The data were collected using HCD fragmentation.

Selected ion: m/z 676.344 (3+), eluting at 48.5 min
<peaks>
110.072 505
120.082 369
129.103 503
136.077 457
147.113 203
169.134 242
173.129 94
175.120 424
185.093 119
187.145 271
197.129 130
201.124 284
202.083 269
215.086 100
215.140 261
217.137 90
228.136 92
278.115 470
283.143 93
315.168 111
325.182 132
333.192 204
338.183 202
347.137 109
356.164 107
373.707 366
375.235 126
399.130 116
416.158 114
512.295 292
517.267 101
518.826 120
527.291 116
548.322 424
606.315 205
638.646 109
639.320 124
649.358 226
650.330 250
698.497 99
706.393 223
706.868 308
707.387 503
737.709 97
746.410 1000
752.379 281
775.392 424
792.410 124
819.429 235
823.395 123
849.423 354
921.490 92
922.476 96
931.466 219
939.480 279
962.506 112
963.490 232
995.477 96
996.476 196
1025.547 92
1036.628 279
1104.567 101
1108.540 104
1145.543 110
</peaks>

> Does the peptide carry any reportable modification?
The answer is no.

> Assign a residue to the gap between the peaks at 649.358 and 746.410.
They sit 97.052 apart, and that matches proline (P) (residue mass 97.053).

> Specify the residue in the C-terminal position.
Arginine, written R.

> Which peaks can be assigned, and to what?
110.072,immonium H
136.077,immonium Y
173.129,a2
175.120,y1
201.124,b2
315.168,b3
325.182,y5++
338.183,int HSI
373.707,y6++
375.235,y3
512.295,y4
527.291,y9++
638.646,y16+++
649.358,y5
650.330,y11++
706.868,y12++
746.410,y6
775.392,y13++
922.476,y8-H2O

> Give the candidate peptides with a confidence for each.
LSNYHLMDLGHPHHSIR
Certainty: 99%